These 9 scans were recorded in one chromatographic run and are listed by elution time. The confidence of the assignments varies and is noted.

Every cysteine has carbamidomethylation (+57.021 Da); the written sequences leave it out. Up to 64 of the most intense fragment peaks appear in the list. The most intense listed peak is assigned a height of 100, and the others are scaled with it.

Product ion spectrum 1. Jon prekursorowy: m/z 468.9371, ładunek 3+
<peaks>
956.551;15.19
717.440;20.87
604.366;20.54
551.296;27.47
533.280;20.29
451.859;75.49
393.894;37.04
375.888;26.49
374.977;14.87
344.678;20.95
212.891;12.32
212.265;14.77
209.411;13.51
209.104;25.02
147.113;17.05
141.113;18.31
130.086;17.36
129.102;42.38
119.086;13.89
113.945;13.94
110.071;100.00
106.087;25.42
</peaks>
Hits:
  HAGLTAHIVKTEK (prob. 90%)
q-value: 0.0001
Taxon: Bacillus atrophaeus
Annotation: 110.071 -> imm(H); 129.102 -> y1-H2O; 551.296 -> b6; 209.104 -> b2; 344.678 -> b7²⁺; 717.440 -> y6; 604.366 -> y5; 533.280 -> b6-H2O; 130.086 -> y1-NH3; 147.113 -> y1

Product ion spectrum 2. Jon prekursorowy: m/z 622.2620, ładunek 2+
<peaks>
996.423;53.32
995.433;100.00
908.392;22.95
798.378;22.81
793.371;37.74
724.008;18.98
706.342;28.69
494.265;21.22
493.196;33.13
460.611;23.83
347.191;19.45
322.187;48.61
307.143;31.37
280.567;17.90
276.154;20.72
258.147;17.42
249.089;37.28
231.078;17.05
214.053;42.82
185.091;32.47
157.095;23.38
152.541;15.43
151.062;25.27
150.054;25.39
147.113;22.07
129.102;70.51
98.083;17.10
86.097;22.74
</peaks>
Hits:
  TM(+15.99)SDSPDFAEK (prob. 99%)
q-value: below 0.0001
Taxon: Bacillus atrophaeus
Annotation: 995.433 -> y9; 129.102 -> y1-H2O; 793.371 -> y7; 249.089 -> b2; 185.091 -> b2-CH4SO; 706.342 -> y6; 908.392 -> y8; 147.113 -> y1; 494.265 -> y4; 276.154 -> y2; 347.191 -> y3; 258.147 -> y2-H2O; 231.078 -> b2-H2O

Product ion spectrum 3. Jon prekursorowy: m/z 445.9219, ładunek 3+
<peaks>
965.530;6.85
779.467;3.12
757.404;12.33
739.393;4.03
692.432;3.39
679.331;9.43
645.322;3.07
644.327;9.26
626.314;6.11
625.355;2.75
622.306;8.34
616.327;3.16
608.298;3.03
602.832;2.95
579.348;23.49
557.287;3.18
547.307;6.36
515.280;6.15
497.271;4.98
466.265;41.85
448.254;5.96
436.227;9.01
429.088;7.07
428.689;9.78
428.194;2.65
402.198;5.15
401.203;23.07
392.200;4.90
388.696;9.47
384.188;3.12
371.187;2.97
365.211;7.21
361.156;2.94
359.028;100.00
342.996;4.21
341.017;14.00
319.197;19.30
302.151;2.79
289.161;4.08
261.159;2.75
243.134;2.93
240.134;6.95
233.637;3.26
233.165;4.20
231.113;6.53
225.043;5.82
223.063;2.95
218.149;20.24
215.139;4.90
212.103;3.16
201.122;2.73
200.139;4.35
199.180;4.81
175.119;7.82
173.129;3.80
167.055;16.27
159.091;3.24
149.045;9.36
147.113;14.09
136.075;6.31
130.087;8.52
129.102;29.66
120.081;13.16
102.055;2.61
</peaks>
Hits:
  IEKGESLIFTAK (prob. 99%)
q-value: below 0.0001
Taxon: Bacillus atrophaeus
Annotation: 466.265 -> y4; 129.102 -> y1-H2O; 579.348 -> y5; 218.149 -> y2; 319.197 -> y3; 147.113 -> y1; 120.081 -> imm(F); 757.404 -> b7; 644.327 -> b6; 130.087 -> y1-NH3; 365.211 -> y10³⁺; 965.530 -> y9; 547.307 -> y10²⁺; 626.314 -> b6-H2O; 448.254 -> y4-H2O; 402.198 -> int KGES; 215.139 -> a2; 200.139 -> y2-H2O; 739.393 -> b7-H2O; 692.432 -> y6; 233.637 -> y4²⁺; 557.287 -> b5; 616.327 -> a6; 779.467 -> y7; 602.832 -> y11-H2O²⁺; 243.134 -> b2; 201.122 -> y2-NH3; 102.055 -> imm(E)

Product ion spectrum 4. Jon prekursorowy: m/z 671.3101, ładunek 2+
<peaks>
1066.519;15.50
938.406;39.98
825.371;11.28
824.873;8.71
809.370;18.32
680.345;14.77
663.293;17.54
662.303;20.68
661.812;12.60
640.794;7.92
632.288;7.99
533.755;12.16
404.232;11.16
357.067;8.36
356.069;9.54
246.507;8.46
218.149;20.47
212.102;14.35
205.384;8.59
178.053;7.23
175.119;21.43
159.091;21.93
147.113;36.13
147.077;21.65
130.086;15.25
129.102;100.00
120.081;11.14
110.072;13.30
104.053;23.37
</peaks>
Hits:
  SGMKEEFEWAK (prob. 99%)
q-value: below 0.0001
Taxon: Bacillus atrophaeus
Annotation: 129.102 -> y1-H2O; 938.406 -> b8; 147.113 -> y1; 104.053 -> imm(M); 159.091 -> imm(W); 662.303 -> parent-H2O²⁺; 218.149 -> y2; 809.370 -> y6; 1066.519 -> y8; 130.086 -> y1-NH3; 680.345 -> y5; 533.755 -> y8²⁺; 404.232 -> y3; 120.081 -> imm(F)

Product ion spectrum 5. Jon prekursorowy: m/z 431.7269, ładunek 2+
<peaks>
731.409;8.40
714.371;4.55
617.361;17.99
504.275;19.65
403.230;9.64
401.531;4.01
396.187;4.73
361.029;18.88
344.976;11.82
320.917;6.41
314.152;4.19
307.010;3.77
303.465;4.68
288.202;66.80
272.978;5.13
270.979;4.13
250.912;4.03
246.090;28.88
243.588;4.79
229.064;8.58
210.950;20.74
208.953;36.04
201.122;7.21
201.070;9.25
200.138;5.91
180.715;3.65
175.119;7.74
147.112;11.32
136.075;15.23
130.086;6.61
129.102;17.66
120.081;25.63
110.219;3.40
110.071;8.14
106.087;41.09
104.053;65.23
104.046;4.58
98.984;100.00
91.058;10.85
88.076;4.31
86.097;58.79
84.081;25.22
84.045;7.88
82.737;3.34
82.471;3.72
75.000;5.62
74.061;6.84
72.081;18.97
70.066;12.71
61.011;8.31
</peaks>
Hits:
  MNITDIR (prob. 99%)
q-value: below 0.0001
Taxon: Bacillus atrophaeus
Annotation: 288.202 -> y2; 104.053 -> imm(M); 86.097 -> imm(L/I); 246.090 -> b2; 504.275 -> y4; 617.361 -> y5; 403.230 -> y3; 229.064 -> b2-NH3; 731.409 -> y6; 175.119 -> y1; 74.061 -> imm(T); 714.371 -> y6-NH3

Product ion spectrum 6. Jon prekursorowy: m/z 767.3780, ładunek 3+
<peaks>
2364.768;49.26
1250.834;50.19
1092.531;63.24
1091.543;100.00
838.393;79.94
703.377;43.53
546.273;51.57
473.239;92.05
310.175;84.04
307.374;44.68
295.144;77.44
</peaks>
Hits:
  MKTICVFAGSNPGVNEEYKR (prob. 60%)
Annotation: 1091.543 -> y9; 838.393 -> y6; 546.273 -> y9²⁺

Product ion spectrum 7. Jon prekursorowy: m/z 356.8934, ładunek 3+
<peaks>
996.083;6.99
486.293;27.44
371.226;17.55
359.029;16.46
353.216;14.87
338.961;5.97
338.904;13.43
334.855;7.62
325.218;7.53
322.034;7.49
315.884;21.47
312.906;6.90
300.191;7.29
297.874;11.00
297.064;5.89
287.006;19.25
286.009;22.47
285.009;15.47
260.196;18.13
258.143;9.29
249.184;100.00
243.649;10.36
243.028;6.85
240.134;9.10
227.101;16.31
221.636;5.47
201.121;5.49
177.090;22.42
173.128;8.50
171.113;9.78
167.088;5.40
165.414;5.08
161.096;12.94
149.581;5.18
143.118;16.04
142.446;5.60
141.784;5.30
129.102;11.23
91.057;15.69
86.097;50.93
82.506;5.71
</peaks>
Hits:
  AVSLVLPELK (prob. 99%)
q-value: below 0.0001
Taxon: Bacillus atrophaeus
Annotation: 86.097 -> imm(L/I); 486.293 -> y4; 260.196 -> y2; 371.226 -> b4; 143.118 -> a2; 353.216 -> b4-H2O; 129.102 -> y1-H2O; 243.649 -> y4²⁺; 171.113 -> b2; 258.143 -> b3; 240.134 -> b3-H2O; 300.191 -> y5²⁺

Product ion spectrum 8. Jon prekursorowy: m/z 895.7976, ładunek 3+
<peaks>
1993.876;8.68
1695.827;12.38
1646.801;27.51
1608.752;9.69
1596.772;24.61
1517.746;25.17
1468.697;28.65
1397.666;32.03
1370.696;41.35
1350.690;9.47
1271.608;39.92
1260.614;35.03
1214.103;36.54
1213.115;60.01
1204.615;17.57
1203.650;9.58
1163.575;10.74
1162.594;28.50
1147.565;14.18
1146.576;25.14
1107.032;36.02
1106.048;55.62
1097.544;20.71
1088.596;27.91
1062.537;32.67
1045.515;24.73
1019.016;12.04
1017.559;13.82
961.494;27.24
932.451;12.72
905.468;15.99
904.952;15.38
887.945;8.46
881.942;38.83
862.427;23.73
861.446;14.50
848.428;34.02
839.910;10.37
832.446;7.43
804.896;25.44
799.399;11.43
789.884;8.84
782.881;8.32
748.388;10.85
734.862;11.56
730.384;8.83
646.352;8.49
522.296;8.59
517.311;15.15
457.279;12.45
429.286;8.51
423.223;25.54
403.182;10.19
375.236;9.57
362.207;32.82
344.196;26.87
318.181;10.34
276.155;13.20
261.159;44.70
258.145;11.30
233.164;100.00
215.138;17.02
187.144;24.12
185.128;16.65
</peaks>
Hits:
  FITLSSDLIVQAHNGQVSEEAASIR (prob. 99%)
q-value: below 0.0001
Taxon: Bacillus atrophaeus
Annotation: 233.164 -> a2; 1213.115 -> y23²⁺; 1106.048 -> y21²⁺; 261.159 -> b2; 1260.614 -> y12; 848.428 -> y16²⁺; 362.207 -> b3; 1062.537 -> y20²⁺; 1397.666 -> y13; 1468.697 -> y14; 1162.594 -> y22²⁺; 961.494 -> y9; 344.196 -> b3-H2O; 1146.576 -> y11; 1596.772 -> y15; 187.144 -> int IT-CO; 862.427 -> y8; 1097.544 -> y21-NH3²⁺; 1204.615 -> y23-NH3²⁺; 215.138 -> int IT; 904.952 -> y17²⁺; 517.311 -> y5; 1147.565 -> b22-NH3²⁺; 457.279 -> b4-H2O; 1695.827 -> y16; 1019.016 -> y19²⁺; 734.862 -> y14²⁺; 839.910 -> y16-NH3²⁺; 403.182 -> int LSSD; 375.236 -> y3; 789.884 -> y15-H2O²⁺; 646.352 -> y6

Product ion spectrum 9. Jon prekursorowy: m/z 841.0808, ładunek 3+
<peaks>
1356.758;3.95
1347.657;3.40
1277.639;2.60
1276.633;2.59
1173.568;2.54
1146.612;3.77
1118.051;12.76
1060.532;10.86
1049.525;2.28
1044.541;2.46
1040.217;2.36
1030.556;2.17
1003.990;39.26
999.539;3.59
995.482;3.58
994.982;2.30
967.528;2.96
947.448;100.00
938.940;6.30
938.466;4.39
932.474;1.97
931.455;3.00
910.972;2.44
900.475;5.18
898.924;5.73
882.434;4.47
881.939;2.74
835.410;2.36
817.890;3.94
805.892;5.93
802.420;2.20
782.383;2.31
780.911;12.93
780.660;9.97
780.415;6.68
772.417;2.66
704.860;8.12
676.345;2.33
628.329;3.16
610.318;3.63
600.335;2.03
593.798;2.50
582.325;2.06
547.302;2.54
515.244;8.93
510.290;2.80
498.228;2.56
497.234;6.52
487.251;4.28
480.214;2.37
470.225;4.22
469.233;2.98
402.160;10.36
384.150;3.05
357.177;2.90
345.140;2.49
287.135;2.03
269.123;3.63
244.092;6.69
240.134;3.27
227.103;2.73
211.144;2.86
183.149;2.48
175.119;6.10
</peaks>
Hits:
  GTQDILPGESDRWQYVEQIMR (prob. 90%)
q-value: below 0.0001
Taxon: Bacillus atrophaeus
Annotation: 947.448 -> y15²⁺; 1003.990 -> y16²⁺; 1118.051 -> y18²⁺; 1060.532 -> y17²⁺; 402.160 -> b4; 515.244 -> b5; 704.860 -> y10²⁺; 244.092 -> int QD; 497.234 -> b5-H2O; 938.940 -> y15-NH3²⁺; 175.119 -> y1; 805.892 -> y12²⁺; 898.924 -> y14²⁺; 938.466 -> y7; 487.251 -> a5; 269.123 -> b3-H2O; 610.318 -> b6-H2O; 995.482 -> y16-NH3²⁺; 628.329 -> b6; 384.150 -> b4-H2O; 357.177 -> int QDI; 211.144 -> int LP; 1173.568 -> y19-NH3²⁺; 547.302 -> y4; 345.140 -> int TQD; 183.149 -> int LP-CO; 676.345 -> y5; 994.982 -> y16-H2O²⁺; 287.135 -> b3; 600.335 -> a6

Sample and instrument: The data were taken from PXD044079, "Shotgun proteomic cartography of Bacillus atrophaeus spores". Sample: Bacillus atrophaeus ATCC 9372. The sample: strain: ATCC 9372; material: spores; extract: SDS-PAGE single band, trypsin digest. Protease for the digest: trypsin. Tandem mass spectra were obtained on Q Exactive HF.